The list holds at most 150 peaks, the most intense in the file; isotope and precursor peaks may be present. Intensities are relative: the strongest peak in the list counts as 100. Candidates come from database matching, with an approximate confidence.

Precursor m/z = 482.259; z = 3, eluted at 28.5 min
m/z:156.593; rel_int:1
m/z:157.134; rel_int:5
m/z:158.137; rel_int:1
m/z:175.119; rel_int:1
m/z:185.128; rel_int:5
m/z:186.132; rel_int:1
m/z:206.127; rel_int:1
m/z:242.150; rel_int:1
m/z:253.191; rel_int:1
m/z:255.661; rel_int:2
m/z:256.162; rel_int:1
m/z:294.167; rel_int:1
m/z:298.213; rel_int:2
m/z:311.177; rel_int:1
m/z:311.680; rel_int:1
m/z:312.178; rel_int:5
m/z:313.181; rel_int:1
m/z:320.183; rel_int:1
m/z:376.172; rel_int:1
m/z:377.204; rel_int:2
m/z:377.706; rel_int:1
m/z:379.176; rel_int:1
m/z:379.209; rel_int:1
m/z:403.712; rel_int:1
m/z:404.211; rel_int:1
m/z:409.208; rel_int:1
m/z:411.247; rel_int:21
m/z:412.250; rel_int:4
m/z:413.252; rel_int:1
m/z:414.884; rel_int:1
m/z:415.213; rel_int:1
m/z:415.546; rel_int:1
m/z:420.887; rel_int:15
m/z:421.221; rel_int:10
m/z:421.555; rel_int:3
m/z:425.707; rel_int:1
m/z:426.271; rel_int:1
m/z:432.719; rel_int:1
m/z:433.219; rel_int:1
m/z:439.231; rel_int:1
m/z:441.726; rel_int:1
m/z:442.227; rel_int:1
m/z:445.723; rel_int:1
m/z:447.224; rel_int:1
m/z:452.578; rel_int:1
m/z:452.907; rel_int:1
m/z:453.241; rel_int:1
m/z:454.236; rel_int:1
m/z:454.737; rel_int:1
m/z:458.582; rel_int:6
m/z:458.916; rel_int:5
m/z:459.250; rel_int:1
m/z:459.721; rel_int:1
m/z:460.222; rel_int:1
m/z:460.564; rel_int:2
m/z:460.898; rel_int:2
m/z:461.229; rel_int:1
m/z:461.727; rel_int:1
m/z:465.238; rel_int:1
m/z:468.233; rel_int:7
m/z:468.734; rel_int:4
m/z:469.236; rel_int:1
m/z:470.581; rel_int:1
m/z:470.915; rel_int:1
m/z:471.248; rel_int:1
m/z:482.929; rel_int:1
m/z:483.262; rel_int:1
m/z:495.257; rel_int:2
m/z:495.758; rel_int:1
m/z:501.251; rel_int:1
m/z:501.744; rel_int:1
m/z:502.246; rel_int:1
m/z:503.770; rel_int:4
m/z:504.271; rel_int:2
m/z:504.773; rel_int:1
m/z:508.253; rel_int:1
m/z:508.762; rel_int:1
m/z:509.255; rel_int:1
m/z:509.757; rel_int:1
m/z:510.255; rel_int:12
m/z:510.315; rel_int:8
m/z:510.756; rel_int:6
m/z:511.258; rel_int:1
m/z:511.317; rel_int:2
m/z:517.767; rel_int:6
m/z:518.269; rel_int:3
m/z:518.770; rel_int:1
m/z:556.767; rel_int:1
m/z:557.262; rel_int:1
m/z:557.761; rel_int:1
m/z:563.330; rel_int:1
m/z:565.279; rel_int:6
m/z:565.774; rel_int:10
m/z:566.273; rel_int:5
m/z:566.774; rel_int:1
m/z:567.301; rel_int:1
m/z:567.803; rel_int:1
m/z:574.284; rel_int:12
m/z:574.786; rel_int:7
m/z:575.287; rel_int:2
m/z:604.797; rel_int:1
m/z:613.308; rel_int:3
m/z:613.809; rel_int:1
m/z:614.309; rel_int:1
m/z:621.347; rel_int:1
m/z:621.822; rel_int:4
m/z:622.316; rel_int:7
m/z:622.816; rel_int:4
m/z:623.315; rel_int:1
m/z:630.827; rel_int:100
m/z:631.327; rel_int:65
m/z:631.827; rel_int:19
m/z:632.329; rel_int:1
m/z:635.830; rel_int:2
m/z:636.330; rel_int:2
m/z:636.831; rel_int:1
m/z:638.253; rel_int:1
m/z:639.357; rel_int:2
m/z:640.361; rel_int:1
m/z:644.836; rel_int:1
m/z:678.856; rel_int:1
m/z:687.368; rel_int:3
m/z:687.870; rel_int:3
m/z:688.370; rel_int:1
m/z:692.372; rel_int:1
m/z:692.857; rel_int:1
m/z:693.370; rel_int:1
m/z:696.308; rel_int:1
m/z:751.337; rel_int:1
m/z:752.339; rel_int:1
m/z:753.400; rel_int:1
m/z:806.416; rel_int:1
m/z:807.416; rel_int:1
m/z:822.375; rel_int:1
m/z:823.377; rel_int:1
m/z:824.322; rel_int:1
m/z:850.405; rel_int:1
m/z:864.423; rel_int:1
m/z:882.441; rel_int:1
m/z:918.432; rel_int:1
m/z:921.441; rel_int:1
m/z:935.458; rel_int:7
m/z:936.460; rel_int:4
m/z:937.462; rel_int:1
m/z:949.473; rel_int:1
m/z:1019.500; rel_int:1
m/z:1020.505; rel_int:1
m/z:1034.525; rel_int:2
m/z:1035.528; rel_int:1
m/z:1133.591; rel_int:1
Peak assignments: 156.593 (y2++); 157.134 (a2); 158.137 (a2 iso1); 175.119 (y1); 185.128 (b2); 186.132 (b2 iso1); 206.127 (y3++); 242.150 (internal LQ); 255.661 (y4++); 256.162 (y4++ iso1); 294.167 (y2-H2O); 298.213 (b3); 311.177 (y5-H2O++); 311.680 (y5-H2O++ iso1); 312.178 (y2); 313.181 (y2 iso1); 320.183 (y5++); 377.204 (y6++); 377.706 (y6++ iso1); 379.209 (internal LQH); 403.712 (b7++); 404.211 (b7++ iso1); 411.247 (y3); 412.250 (y3 iso1); 413.252 (y3 iso2); 420.887 (y10+++); 421.221 (y10+++ iso1); 421.555 (y10+++ iso2); 426.271 (b4); 432.719 (y7-H2O++); 433.219 (y7-H2O++ iso1); 441.726 (y7++); 442.227 (internal NEVV); 458.582 (y11+++); 458.916 (y11+++ iso1); 459.250 (y11+++ iso2); 459.721 (b8-NH3++); 460.222 (b8-NH3++ iso1); 468.233 (b8++); 468.734 (b8++ iso1); 469.236 (b8++ iso2); 501.251 (y8-H2O++); 501.744 (y8-NH3++); 502.246 (y8-NH3++ iso1); 508.253 (internal LQHE); 508.762 (b9-H2O++); 509.255 (b9-NH3++); 509.757 (b9-NH3++ iso1); 510.255 (y8++); 510.315 (y4); 510.756 (y8++ iso1); 511.258 (y8++ iso2); 511.317 (y4 iso1); 517.767 (b9++); 518.269 (b9++ iso1); 518.770 (b9++ iso2); 563.330 (b5); 565.279 (y9-H2O++); 565.774 (y9-NH3++); 566.273 (y9-NH3++ iso1); 566.774 (y9-NH3++ iso2); 567.301 (b10++); 567.803 (b10++ iso1); 574.284 (y9++); 574.786 (y9++ iso1); 575.287 (y9++ iso2); 621.347 (y5-H2O); 621.822 (y10-H2O++); 622.316 (y10-NH3++); 622.816 (y10-NH3++ iso1); 623.315 (y10-NH3++ iso2); 630.827 (y10++); 631.327 (y10++ iso1); 631.827 (y10++ iso2); 632.329 (y10++ iso3); 635.830 (b11++); 636.330 (b11++ iso1); 636.831 (b11++ iso2); 639.357 (y5); 640.361 (y5 iso1); 678.856 (y11-NH3++); 687.368 (y11++); 687.870 (y11++ iso1); 688.370 (y11++ iso2); 692.372 (b6); 693.370 (b6 iso1); 753.400 (y6); 806.416 (b7); 807.416 (b7 iso1); 882.441 (y7); 918.432 (b8-NH3); 935.458 (b8); 936.460 (b8 iso1); 937.462 (b8 iso2); 1019.500 (y8); 1020.505 (y8 iso1); 1034.525 (b9); 1035.528 (b9 iso1); 1133.591 (b10)
Best hit: ALLQHENEVVHR, near certain
Chemical formula: C62H101N21O19
Bond coverage: 11 of 11
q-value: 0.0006
Neutral mass: 1443.755 Da

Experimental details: Sampled organism(s): Mus musculus. Nuclear extract anti-ARID1A IP on Protein G Dynabeads, on-bead DSSO cross-linking, Tris quench, LysC/trypsin digestion, high-pH reversed-phase fractionation (8 fractions), nanoLC C18 Orbitrap Lumos, CID-MS2/MS3 targeted on DSSO mass difference. Sample conditions: strain: mouse embryonic stem cells; material: nuclear extract; treatment: DSSO cross-linking; extract: anti-ARID1A immunoprecipitation, high-pH reversed-phase fractionated. Digested with trypsin. Spectra were acquired by CID fragmentation; the instrument was Orbitrap Fusion Lumos.